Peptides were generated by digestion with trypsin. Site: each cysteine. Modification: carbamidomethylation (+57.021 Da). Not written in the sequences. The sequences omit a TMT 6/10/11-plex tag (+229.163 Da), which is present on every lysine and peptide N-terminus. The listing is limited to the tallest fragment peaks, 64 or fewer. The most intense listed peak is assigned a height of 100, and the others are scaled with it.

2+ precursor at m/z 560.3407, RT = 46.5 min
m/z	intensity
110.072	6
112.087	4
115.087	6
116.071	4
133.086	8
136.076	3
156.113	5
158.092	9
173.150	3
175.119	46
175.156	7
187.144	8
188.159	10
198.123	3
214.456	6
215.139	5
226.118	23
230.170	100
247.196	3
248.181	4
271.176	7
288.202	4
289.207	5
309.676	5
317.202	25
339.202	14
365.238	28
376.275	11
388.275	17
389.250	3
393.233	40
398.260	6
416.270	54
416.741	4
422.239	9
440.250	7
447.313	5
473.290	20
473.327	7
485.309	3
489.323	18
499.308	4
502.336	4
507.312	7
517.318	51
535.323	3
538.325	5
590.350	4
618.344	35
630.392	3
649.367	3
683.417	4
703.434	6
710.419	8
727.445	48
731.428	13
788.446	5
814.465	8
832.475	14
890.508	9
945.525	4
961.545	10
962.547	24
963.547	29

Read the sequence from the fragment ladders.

The 2+ precursor ion, m/z 560.3407, has neutral mass 1118.667 Da.

y ions in order from the C-terminus, measured from water plus a proton (19.018):
y1 175.119: +156.101 = R
y2 288.202: +113.083 = L/I
y3 389.250: +101.048 = T
y4 502.336: +113.086 = L/I
y5 630.392: +128.056 = Q
y6 727.445: +97.053 = P
Step from the final y ion to the whole peptide (MH+): 392.23 = Y with the terminal +229.16

b series from the N-terminal end, starting value H+ (1.007):
b1 393.233: +392.226 = Y with the terminal +229.16
b3 618.344: +225.111 = a gap (could be P + Q, in either order)
b4 731.428: +113.084 = L/I
b5 832.475: +101.047 = T
Difference between MH+ less water and the last b ion: 269.19 = a gap (could be L/I + R, in either order)

Record: peptide YPQLTIR, matched; mass 1118.665 Da, calculated. Telling L from I takes more than these masses.

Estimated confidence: 99%
Fragment matches:
ion	m/z
imm R-NH3	112.087
imm Y	136.076
y1-NH3	158.092
y1	175.119
intact tag	230.170
y2-NH3	271.176
y2	288.202
int(PQL)	339.202
a1	365.238
y3	389.250
b1	393.233
int(PQLT)	440.250
y4-NH3	485.309
y4	502.336
a3	590.350
b3	618.344
y5	630.392
a4	703.434
y6-NH3	710.419
y6	727.445
b4	731.428
b5-H2O	814.465
b5	832.475